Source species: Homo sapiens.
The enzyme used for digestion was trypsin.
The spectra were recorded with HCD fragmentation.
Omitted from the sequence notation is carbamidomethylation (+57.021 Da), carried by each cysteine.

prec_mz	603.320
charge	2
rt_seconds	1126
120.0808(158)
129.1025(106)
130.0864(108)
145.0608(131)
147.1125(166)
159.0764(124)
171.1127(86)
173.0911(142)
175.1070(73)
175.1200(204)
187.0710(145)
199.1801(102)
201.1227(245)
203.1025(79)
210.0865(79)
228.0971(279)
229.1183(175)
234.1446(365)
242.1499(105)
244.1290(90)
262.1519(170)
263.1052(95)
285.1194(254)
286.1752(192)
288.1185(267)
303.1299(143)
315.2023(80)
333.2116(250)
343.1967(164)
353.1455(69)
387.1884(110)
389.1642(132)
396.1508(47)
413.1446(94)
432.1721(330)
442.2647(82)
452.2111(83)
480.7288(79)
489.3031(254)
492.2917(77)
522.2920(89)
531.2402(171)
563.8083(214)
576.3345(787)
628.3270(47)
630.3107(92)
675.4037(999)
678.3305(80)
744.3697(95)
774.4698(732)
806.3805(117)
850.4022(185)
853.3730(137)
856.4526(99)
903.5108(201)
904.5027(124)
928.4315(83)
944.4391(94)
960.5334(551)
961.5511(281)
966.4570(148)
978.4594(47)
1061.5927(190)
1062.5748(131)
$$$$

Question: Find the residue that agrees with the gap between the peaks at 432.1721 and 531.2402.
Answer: For a gap of 99.0681, the match is valine (V), with residue mass 99.0684.

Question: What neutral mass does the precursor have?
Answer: First m/z − 1.00728, then × 2: 1204.625 Da.

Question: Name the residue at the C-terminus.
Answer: Lysine, symbol K.

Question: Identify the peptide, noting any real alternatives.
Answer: {"[Carbamyl]-TTGEVVSGVVSK": "firm, 99%"}

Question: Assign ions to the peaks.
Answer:
mz,ion
675.4037,y7
576.3345,y6
774.4698,y8
960.5334,y10
234.1446,y2
432.1721,b4
228.0971,b2-H2O
288.1185,internal-TGE
285.1194,b3-H2O
489.3031,y5
333.2116,y3
201.1227,internal-EV-CO
903.5108,y9
286.1752,internal-VVS
229.1183,internal-EV
531.2402,b5
147.1125,y1
343.1967,internal-VVSG
187.0710,internal-GE
303.1299,b3
145.0608,b1
159.0764,internal-TG
387.1884,internal-TGEV
130.0864,y1-NH3
129.1025,y1-H2O
630.3107,b6
244.1290,internal-VSG
522.2920,y11-H2O^2
315.2023,y3-H2O

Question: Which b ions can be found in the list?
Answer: b1, b3, b4, b5 and b6.

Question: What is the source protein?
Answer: Cytoskeleton-associated protein 5 (CKAP5, Q14008), residues 85 to 96.